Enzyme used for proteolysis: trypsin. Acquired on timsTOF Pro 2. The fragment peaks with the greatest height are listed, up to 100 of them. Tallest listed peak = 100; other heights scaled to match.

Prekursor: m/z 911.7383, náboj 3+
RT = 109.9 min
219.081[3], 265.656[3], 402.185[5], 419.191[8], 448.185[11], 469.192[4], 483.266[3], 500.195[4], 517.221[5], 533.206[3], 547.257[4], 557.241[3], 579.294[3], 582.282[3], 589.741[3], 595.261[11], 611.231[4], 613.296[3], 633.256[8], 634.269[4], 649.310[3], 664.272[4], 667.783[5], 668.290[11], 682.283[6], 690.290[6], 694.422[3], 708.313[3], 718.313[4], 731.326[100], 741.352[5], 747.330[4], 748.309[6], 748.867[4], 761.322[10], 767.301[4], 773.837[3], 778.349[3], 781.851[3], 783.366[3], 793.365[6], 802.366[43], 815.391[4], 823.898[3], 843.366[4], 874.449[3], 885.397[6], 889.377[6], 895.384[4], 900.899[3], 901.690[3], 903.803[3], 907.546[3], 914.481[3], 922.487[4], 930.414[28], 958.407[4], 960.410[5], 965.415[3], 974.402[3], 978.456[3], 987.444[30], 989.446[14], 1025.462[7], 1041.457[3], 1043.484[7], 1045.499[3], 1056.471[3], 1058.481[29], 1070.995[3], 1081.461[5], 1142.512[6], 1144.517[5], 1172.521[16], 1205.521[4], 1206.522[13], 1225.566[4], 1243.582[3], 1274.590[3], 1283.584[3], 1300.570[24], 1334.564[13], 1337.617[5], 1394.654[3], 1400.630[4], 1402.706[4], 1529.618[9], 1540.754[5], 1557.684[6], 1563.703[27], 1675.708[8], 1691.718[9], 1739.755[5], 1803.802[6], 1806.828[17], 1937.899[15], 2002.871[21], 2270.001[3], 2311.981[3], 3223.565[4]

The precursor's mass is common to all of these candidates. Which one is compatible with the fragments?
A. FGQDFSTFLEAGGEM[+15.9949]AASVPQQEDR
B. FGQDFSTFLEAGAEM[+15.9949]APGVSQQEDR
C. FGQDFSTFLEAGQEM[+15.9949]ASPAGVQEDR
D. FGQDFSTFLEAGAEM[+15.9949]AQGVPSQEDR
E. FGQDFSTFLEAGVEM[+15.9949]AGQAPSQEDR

Select E (FGQDFSTFLEAGVEM[+15.9949]AGQAPSQEDR). Matches among the b and y ions: 11 for A, 11 for B, 12 for C, 14 for D and 21 for E.

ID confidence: 0.99
Annotated peaks:
  419.191 y3
  547.257 y4
  634.269 y5
  731.326 y6
  802.366 y7
  987.444 y9
  1058.481 y10
  1205.521 y11
  1334.564 y12
  667.783 y12(2+)
  448.185 b4
  595.261 b5
  682.283 b6
  930.414 b8
  1043.484 b9
  1172.521 b10
  1243.582 b11
  1300.570 b12
  1675.708 b15
  1803.802 b17
  2002.871 b19
  1041.457 y10-NH3
  708.313 y13-H2O(2+)
  664.272 b6-H2O
  1025.462 b9-H2O
  1225.566 b11-H2O
  219.081 int M[+15.9949]A